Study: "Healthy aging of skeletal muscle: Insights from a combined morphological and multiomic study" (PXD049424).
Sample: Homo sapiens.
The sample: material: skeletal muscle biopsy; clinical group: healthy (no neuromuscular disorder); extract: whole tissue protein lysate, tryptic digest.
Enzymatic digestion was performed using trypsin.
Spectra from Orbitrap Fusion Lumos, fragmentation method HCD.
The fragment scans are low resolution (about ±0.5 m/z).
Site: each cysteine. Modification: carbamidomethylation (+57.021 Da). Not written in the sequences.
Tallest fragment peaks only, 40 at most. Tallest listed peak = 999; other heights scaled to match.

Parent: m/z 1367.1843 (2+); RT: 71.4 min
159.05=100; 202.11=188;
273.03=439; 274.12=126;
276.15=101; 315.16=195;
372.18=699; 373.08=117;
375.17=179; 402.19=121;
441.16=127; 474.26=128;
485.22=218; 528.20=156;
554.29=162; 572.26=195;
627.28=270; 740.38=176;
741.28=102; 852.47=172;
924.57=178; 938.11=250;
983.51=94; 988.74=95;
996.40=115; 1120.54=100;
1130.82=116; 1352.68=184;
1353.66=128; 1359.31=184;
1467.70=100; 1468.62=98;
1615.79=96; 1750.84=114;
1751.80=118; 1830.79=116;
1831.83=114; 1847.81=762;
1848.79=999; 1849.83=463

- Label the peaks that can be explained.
  y2 +EK 276.15; y3 +V 375.17; y4 +V 474.26; y7 +TNY 852.47; y12 1352.68; y13 +D 1467.70; y16 +PAD 1750.84; y17 +P 1847.81; y17^2+ 924.57; y18^2+ +K 988.74; b2 +NS 202.11; b3 +A 273.03; b4 +V 372.18; b5 +I 485.22; b6 +S 572.26; b9 +WKP 983.51; y17-NH3 1830.79; b6-H2O 554.29; b7-H2O 740.38; Imm-W 159.05; b4 isotope 373.08; y12 isotope 1353.66; y13 isotope 1468.62; y17-NH3 isotope 1831.83; y17 isotope 1848.79

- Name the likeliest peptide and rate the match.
  #1 NSAVISWKPPADDGGSWITNYVVEK (confidence 0.99)

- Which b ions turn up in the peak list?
  b2, b3, b4, b5, b6 and b9.

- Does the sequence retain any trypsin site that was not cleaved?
  No missed sites.

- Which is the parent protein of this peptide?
  Titin (TTN, Q8WZ42), residues 31665 to 31689.